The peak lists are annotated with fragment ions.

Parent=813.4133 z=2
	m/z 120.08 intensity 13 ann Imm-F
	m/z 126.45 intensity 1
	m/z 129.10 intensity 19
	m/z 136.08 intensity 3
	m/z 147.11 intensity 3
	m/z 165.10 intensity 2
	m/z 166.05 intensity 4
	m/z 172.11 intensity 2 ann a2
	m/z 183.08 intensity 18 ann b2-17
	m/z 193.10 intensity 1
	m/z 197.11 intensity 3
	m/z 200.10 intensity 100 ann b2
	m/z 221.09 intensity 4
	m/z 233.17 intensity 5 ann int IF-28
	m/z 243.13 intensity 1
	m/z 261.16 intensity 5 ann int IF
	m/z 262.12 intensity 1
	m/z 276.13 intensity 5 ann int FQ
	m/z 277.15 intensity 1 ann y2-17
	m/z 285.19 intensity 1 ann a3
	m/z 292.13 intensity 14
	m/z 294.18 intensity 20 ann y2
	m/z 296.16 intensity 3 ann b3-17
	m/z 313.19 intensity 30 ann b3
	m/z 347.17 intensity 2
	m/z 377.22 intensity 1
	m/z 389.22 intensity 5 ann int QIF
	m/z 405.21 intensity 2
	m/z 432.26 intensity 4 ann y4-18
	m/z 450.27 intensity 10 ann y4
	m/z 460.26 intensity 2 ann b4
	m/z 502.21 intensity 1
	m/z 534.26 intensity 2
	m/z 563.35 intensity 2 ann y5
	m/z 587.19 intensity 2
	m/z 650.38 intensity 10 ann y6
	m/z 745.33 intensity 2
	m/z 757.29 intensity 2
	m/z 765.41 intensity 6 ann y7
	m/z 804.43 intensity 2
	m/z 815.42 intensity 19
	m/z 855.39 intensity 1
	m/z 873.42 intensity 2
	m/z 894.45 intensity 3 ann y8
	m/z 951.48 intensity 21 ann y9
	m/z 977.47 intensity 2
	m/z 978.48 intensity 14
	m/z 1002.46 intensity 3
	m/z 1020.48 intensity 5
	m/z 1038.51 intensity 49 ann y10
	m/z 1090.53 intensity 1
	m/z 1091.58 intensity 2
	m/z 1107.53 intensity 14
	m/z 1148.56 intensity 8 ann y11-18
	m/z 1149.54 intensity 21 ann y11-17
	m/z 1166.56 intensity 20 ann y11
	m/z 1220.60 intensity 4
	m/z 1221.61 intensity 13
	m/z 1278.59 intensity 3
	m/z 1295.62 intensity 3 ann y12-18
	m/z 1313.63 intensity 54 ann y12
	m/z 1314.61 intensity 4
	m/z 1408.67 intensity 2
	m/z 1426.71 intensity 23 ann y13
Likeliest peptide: AQIFQSGEDSLGVKF - 99%
Elemental formula: C73H112N18O24 | Precursor error: +1.5 ppm | Explained intensity: 73% | Organism: Sordaria macrospora

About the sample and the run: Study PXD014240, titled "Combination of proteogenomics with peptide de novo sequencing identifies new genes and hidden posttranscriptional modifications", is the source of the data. The sample derives from Sordaria macrospora. The sample: strain: R19027 (wild type); genotype: wild type; genome: PRJNA391581; material: mycelium; time: 7 days; medium: BMM liquid medium; method: trypsin digestion, pH 8. Digestion protease: trypsin.